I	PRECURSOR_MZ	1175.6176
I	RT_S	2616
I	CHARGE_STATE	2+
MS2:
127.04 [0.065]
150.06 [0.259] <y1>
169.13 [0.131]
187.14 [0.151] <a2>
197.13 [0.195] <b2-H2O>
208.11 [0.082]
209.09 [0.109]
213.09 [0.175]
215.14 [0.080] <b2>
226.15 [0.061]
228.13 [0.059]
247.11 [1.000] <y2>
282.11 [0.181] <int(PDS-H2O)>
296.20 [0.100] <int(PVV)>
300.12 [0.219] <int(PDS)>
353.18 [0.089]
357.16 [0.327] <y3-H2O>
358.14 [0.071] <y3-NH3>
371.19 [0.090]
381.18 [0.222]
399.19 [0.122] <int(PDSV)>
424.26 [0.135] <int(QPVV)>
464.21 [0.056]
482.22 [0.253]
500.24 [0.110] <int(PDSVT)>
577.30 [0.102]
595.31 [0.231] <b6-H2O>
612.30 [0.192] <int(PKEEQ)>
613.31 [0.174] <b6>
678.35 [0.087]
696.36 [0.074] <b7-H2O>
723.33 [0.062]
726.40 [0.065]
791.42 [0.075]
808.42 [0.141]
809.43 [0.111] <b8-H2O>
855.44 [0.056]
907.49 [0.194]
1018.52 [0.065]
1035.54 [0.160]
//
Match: TLPDSVTIIEPKEEQPVVQPM (confidence 60%)
Neutral mass: 2349.221 Da

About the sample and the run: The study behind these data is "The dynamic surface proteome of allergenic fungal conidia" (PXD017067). The study profiles surface-exposed and secreted proteins of allergenic fungal conidia by trypsin shaving, comparing the Aspergillus fumigatus surface proteome across growth temperatures and germination stages, and extends the comparison to Alternaria alternata, Penicillium rubens and Cladosporium herbarum. The sample: organism: Alternaria alternata; material: resting conidia. Digestion of the proteins employed trypsin. The peptides were measured on Q Exactive.